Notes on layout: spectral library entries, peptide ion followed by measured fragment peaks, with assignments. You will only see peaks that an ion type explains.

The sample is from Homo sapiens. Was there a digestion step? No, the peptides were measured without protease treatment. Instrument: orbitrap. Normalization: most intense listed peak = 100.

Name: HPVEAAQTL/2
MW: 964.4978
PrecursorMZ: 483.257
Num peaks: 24
70.066 17 immonium P
72.082 45 immonium V
74.061 87 immonium T
84.045 32 immonium E-H2O
86.097 100 immonium L/I
101.072 40 immonium Q
110.072 76 immonium H
132.103 66 y(1)
215.140 19 y(2)-H2O
233.150 81 y(2)
235.119 43 b(2)
303.155 12 b(6)^2+
316.177 28 b(3)-H2O
326.172 21 int. PVE
397.209 28 int. PVEA
463.230 14 b(4)
468.249 17 int. PVEAA
534.268 65 b(5)
577.312 12 a(6)
587.297 35 b(6)-H2O
605.306 81 b(6)
715.355 24 b(7)-H2O
733.362 65 b(7)
816.404 20 b(8)-H2O
ID confidence: confident

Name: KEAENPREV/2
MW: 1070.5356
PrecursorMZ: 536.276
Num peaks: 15
84.082 44 immonium K-NH3
101.108 3 a(1)
240.135 10 b(2)-H2O
241.118 4 b(2)-NH3
258.145 2 b(2)
458.224 2 b(4)
483.257 3 y(4)-NH3
500.284 12 y(4)
555.246 2 b(5)-NH3
614.327 13 y(5)
743.371 10 y(6)
814.407 56 y(7)
925.436 6 y(8)-H2O
943.449 56 y(8)
1071.547 100 p
ID confidence: confident

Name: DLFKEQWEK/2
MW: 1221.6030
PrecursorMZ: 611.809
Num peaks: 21
86.097 26 immonium L/I
102.055 7 immonium E
120.081 55 immonium F
129.102 44 y(1)-H2O
130.087 16 y(1)-NH3
147.113 21 y(1)
159.092 9 immonium W
201.124 71 a(2)
229.119 27 b(2)
258.145 7 y(2)-H2O
424.219 8 y(6)^2+
462.234 12 y(3)
590.291 7 y(4)
603.302 9 p-NH3^2+
701.325 15 y(5)-H2O
719.338 41 y(5)
761.383 12 b(6)
847.432 50 y(6)
994.497 93 y(7)
1107.575 11 y(8)
1222.611 100 p
ID confidence: confident

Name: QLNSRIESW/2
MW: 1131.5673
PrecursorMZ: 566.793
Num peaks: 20
84.045 14 immonium E-H2O
86.097 29 immonium L/I
101.072 11 a(1)
159.092 26 immonium W
205.097 51 y(1)
214.155 32 a(2)
224.140 11 b(2)-H2O
292.130 43 y(2)
582.300 20 b(5)-NH3
695.384 12 b(6)-NH3
777.389 21 y(6)
823.443 25 b(7)-H2O
824.429 51 b(7)-NH3
841.461 17 b(7)
874.415 9 y(7)-NH3
891.435 100 y(7)
910.470 18 b(8)-H2O
911.460 30 b(8)-NH3
928.492 32 b(8)
1004.518 17 y(8)
ID confidence: confident